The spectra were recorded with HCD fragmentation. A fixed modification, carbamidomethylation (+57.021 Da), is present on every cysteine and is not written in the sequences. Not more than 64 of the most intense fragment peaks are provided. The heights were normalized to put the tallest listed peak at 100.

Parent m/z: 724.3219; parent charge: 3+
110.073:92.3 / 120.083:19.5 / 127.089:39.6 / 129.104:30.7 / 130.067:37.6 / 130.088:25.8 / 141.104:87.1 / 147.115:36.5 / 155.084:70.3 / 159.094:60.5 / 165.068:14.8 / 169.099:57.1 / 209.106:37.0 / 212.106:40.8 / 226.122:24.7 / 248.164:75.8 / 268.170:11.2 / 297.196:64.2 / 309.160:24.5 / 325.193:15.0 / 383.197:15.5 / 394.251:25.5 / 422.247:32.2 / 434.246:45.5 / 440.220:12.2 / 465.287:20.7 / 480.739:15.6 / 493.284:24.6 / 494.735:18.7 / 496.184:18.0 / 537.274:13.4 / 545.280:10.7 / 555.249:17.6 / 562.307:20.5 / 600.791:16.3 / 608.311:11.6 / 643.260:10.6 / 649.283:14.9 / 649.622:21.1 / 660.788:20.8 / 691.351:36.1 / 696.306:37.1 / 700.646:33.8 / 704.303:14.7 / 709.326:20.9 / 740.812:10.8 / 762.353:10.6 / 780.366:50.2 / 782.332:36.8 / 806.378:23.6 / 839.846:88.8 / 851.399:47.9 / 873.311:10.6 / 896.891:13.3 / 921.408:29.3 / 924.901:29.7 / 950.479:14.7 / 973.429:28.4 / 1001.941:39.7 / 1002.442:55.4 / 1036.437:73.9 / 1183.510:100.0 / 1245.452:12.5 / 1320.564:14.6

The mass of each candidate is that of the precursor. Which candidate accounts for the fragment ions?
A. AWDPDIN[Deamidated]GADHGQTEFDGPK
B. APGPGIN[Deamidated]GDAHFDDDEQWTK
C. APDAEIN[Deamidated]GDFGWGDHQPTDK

It's B: APGPGIN[Deamidated]GDAHFDDDEQWTK. b and y ions matched to peaks: 1 for A, 25 for B and 3 for C.

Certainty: good, 90%
Not ruled out: PAGPGIN[Deamidated]GDAHFDDDEQWTK (speculative, 5%)
Annotated peaks, assuming the first:
1183.51: y9
110.07: H immonium
839.85: y14^2+
141.10: a2
248.16: y2
1036.44: y8
155.08: int(PG)
159.09: W immonium
169.10: b2
1002.44: y18^2+ isotope
780.37: b9
851.40: b10
434.25: y3
212.11: int(GPG)
1001.94: y18^2+
127.09: int(PG-CO)
696.31: y11^2+
209.11: int(AH)
782.33: y13^2+
147.12: y1
691.35: y5
700.65: y19^3+
422.25: int(PGPGI)
129.10: y1-H2O
924.90: y16^2+
921.41: y7
973.43: y17^2+
130.09: y1-NH3
226.12: b3
493.28: b6
309.16: int(PGPG)
806.38: y6
649.62: y17^3+ isotope
660.79: y10^2+
465.29: a6
562.31: y4
120.08: F immonium
494.74: b11^2+
555.25: int(PGIN[Deamidated]GD)
383.20: int(PGIN[Deamidated])
325.19: int(GPGI)
649.28: y17^3+
1320.56: y10
537.27: int(PGPGIN[Deamidated])
440.22: int(PGIN[Deamidated]G)
608.31: b7
268.17: int(PGI)
740.81: b15^2+
545.28: y4-NH3
762.35: b9-H2O